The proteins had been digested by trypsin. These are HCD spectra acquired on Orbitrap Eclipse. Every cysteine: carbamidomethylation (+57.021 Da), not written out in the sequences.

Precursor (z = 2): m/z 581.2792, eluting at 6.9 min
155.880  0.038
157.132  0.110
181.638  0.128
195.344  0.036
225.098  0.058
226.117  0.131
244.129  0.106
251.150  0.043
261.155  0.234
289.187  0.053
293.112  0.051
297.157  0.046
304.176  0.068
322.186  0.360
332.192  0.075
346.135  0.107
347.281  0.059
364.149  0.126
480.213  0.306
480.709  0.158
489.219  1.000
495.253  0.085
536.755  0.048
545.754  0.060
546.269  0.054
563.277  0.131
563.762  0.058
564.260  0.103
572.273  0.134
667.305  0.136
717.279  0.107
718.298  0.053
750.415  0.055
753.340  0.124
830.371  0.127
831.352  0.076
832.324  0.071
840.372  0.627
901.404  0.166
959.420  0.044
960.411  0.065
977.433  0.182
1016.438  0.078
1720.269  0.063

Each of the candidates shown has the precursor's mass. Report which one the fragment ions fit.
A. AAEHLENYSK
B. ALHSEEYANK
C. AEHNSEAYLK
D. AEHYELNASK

Option: B; peptide: ALHSEEYANK. b and y ions with a match: 1 for A, 12 for B, 1 for C and 1 for D.

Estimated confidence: 0.99
Annotation: 157.132 is a_2, 225.098 is int(HS), 244.129 is y_2-NH3, 251.150 is int(LH), 261.155 is y_2, 293.112 is int(EY), 304.176 is b_3-H2O, 322.186 is b_3, 332.192 is y_3, 364.149 is int(EYA), 480.213 is y_8-H2O++, 480.709 is y_8-NH3++, 489.219 is y_8++, 495.253 is y_4, 536.755 is y_9-H2O++, 545.754 is y_9++, 572.273 is prec-H2O++, 667.305 is b_6, 753.340 is y_6, 830.371 is b_7, 840.372 is y_7, 901.404 is b_8, 959.420 is y_8-H2O, 960.411 is y_8-NH3, 977.433 is y_8